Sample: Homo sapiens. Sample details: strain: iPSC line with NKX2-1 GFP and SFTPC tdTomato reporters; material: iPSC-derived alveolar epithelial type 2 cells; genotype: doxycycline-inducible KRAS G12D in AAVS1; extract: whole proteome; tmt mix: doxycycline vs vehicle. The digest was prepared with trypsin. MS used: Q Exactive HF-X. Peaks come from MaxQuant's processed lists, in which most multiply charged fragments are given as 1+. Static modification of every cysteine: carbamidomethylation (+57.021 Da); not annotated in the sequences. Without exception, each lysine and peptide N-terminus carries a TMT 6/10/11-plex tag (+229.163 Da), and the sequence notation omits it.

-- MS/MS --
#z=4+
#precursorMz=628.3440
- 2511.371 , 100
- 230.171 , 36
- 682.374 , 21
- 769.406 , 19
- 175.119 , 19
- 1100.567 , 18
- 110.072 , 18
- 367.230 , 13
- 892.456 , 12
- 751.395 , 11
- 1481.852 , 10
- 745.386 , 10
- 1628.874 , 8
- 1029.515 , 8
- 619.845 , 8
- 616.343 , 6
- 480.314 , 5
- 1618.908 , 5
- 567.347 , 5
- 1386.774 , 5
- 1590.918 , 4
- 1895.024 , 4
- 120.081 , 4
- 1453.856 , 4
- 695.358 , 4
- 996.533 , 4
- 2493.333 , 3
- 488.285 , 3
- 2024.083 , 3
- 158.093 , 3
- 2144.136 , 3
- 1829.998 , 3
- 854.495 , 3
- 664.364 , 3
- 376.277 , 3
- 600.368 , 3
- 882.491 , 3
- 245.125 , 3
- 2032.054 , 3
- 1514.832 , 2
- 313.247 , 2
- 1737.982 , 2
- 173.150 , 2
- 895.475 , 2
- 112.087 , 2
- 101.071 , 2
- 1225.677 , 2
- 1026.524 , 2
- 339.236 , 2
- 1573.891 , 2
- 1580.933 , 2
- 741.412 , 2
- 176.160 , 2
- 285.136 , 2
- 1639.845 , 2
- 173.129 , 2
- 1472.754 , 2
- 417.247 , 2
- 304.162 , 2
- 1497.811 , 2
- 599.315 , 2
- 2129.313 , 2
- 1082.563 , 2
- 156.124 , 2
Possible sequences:
#1 HLSDSINQKHFEQAIER - 0.99
Modified residues: only the fixed ones
Theoretical neutral mass: 2509.3443 Da
Mass error: +1.0 ppm
Share of listed intensity explained: 60%
Cleavages seen: 16 of 16
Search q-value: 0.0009
From protein: Mitochondrial inner membrane m-AAA protease component AFG3L2 (AFG3L2, Q9Y4W6)
Residues: 535-551
Organism: Homo sapiens
Observed mass: 2509.347 Da
Order not fixed by the main ion series: none
Ion assignments: [(175.119, "y1"), (304.162, "y2"), (417.247, "y3"), (488.285, "y4"), (616.343, "y5"), (745.386, "y6"), (892.456, "y7"), (1029.515, "y8"), (1386.774, "y9"), (1514.832, "y10"), (1628.874, "y11"), (2144.136, "y16"), (367.230, "b1"), (480.314, "b2"), (567.347, "b3"), (682.374, "b4"), (769.406, "b5"), (882.491, "b6"), (996.533, "b7"), (1481.852, "b9"), (1618.908, "b10"), (1895.024, "b12"), (158.093, "y1-NH3"), (599.315, "y5-NH3"), (1497.811, "y10-NH3"), (664.364, "b4-H2O"), (751.395, "b5-H2O"), (339.236, "a1"), (741.412, "a5"), (854.495, "a6"), (1453.856, "a9"), (1590.918, "a10"), (285.136, "int HF"), (600.368, "int NQK"), (101.071, "imm Q"), (110.072, "imm H"), (112.087, "imm R-NH3"), (120.081, "imm F"), (230.171, "intact tag")]